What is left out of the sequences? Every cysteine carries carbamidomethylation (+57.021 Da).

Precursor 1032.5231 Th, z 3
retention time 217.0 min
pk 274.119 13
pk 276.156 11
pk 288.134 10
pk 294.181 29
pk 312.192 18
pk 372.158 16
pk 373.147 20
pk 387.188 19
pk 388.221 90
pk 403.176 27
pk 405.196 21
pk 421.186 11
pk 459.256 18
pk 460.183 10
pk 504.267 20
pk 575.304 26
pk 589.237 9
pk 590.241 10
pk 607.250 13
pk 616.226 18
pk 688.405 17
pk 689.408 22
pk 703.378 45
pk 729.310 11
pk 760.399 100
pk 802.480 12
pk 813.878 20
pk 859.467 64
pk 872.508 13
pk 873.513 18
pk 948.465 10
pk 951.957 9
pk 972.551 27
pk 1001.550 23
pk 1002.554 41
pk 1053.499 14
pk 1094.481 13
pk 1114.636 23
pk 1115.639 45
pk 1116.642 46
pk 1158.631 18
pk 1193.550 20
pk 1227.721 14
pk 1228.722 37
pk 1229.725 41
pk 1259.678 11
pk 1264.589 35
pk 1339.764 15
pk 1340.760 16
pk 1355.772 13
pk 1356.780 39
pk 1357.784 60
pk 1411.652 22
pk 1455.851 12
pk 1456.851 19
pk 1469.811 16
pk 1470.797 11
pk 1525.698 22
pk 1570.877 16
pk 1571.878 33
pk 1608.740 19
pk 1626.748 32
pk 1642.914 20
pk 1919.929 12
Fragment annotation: 388.22 = y4, 459.26 = y5 +A, 703.38 = y7 +PF, 760.40 = y8 +G, 859.47 = y9 +V, 972.55 = y10 +L, 1158.63 = y11 +W, 1259.68 = y12 +T, 1469.81 = y14 +PL, 1001.55 = y19++, 372.16 = b3 +(pyro)-QLM(ox), 616.23 = b5 +DE, 729.31 = b6 +L, 1094.48 = b9 +VEH, 1193.55 = b10 +V, 1264.59 = b11 +A, 1411.65 = b12 +F, 1525.70 = b13 +N, 1626.75 = b14 +T, 813.88 = b14++, 1608.74 = b14-H2O, 1919.93 = b17-H2O, 1053.50 = b18-H2O++, 288.13 = int TW, 294.18 = int TPL-H2O, 312.19 = int TPL
Plausible peptides:
1. (pyro)-QLM(ox)DELVEHVAFNTPLTWLVGPFAPSGK | 99%
Mods: cyclisation to pyroglutamate on the N-terminus and oxidation on M3 | Calculated monoisotopic mass: 3094.5474 Da | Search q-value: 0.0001 | Protein: Perilipin 4 (LOC115490839, A0A674HUC0) | Protein positions: 803-830 | Taxon: Taeniopygia guttata | Order not shown by the fragments: Q1-M3, D4-E5, V7-H9, P15-L16, P22-F23, P25-K28
Likely also present: FSWADVQLIEAILAVEEK [z=2] - 276.16 = y2, 405.20 = y3, 421.19 = b3, 504.27 = y4, 575.30 = y5, 607.25 = b5, 872.51 = y8, 1114.64 = y10, 1227.72 = y11, 1355.77 = y12

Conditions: This sample is of Taeniopygia guttata origin. Sample details: run type: fraction series; extract: RIPA buffer protein extract, SDS-PAGE in-gel tryptic digest. Proteins were subjected to digestion with trypsin. Recorded with HCD fragmentation (instrument: Q Exactive).